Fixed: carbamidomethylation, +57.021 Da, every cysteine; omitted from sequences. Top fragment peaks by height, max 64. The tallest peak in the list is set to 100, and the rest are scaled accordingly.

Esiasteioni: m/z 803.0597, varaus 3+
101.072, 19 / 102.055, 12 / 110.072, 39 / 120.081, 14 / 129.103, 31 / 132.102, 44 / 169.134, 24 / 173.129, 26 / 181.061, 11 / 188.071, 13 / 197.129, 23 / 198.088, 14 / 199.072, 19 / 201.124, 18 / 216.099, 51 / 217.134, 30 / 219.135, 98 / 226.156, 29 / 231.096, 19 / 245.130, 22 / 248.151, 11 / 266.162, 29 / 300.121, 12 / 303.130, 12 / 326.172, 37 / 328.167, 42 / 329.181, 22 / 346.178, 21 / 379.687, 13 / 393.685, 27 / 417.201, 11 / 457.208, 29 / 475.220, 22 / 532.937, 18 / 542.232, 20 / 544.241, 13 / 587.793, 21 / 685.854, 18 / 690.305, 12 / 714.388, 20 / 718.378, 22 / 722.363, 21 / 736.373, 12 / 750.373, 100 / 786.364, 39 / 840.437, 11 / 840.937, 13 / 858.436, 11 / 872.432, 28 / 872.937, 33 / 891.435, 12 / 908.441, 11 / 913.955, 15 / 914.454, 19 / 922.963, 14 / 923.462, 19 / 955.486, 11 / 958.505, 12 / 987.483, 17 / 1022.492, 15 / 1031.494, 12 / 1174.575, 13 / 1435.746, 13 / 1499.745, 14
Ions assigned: 750.373: b12 2+ | 219.135: y2 | 216.099: int SQ | 132.102: y1 | 328.167: int PFT-H2O | 110.072: immonium H | 786.364: b6 | 326.172: int PVE | 872.937: b14 2+ isotope | 217.134: int PF-CO | 266.162: b2 | 226.156: int PK | 872.432: b14 2+ | 393.685: b6 2+ | 169.134: int PV-CO | 197.129: int PV | 329.181: y3-H2O | 245.130: int PF | 475.220: int EPFT | 587.793: b9 2+ | 346.178: int PFT | 722.363: b6-CH4SO | 714.388: int PKYPVE | 914.454: b15-NH3 2+ | 101.072: immonium Q | 923.462: b15 2+ isotope | 201.124: y2-H2O | 685.854: b11 2+ | 987.483: b16 2+ | 913.955: b15-H2O 2+ | 1022.492: b17-NH3 2+ | 120.081: immonium F | 198.088: int SQ-H2O | 1499.745: b12 | 922.963: b15 2+ | 1174.575: b9 | 1435.746: b12-CH4SO | 303.130: int SQS | 102.055: immonium E | 248.151: b2-H2O | 908.441: y8 | 417.201: y4-NH3
Proposed peptides:
1. HKEM[Oxidation]PFPKYPVEPFTESQSL | 98%
Elemental formula: C111H163N25O33S | Mass error: +0.3 ppm | Matched intensity: 76% | Cleavages seen: 10 of 19 | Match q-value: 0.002 | Protein: Beta-casein (CSN2, P02666) | Protein's organism: Bos taurus | Precursor neutral mass: 2406.157 Da | Peptide ends: one end was not made by the enzyme

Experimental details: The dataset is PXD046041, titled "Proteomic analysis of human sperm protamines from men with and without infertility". The sample under study is from Homo sapiens. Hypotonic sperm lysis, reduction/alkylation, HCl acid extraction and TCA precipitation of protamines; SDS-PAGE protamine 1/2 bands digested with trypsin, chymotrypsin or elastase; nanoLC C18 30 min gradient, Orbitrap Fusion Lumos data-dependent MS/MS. Recorded for this sample: material: sperm; extract: acid-extracted protamines, gel bands of protamine 1 and 2. Protein cleavage by chymotrypsin. Measured on Orbitrap Fusion Lumos.